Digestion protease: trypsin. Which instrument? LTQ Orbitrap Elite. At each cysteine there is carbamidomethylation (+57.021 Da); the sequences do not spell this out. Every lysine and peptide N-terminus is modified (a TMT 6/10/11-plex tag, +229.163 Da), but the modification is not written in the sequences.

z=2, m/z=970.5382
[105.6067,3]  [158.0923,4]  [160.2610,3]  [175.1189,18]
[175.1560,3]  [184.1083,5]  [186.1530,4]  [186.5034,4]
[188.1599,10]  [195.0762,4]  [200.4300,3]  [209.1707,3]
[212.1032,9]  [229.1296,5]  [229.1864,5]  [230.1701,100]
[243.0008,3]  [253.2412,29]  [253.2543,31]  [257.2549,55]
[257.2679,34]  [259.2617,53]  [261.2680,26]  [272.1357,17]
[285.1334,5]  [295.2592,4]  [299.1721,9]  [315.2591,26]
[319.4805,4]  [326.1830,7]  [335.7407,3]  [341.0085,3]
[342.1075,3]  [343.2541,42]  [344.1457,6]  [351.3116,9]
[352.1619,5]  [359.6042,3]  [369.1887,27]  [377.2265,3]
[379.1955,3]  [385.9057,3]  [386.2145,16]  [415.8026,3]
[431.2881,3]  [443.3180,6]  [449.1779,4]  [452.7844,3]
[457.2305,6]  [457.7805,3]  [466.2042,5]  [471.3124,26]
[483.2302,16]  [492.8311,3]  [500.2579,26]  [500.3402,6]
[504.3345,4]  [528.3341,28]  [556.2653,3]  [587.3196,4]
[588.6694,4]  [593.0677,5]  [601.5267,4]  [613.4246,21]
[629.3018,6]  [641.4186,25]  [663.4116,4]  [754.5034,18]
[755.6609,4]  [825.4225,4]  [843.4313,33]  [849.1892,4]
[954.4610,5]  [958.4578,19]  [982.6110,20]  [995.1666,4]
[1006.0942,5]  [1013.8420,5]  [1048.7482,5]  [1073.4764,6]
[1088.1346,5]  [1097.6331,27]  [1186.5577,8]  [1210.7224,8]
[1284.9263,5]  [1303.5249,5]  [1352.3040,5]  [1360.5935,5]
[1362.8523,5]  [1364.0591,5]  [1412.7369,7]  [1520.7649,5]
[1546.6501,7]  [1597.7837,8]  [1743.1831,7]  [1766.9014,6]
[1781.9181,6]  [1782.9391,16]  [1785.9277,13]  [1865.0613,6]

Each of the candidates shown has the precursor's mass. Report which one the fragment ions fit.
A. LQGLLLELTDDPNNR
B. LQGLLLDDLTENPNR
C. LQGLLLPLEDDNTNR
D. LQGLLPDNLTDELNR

The peptide is LQGLLLDDLTENPNR (B).

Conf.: 99%
Matched peaks: y1-NH3 158.0923, y1 175.1189, tag ion 230.1701, y2-NH3 272.1357, internal QGL 299.1721, a1 315.2591, b1 343.2541, internal LDD 344.1457, y3-NH3 369.1887, y3 386.2145, a2 443.3180, internal LLDD 457.2305, b2 471.3124, y4-NH3 483.2302, y4 500.2579, a3 500.3402, b3 528.3341, a4 613.4246, y5 629.3018, b4 641.4186, b5 754.5034, y7-H2O 825.4225, y7 843.4313, y8 958.4578, b7 982.6110, y9 1073.4764, b8 1097.6331, b9 1210.7224, y12 1412.7369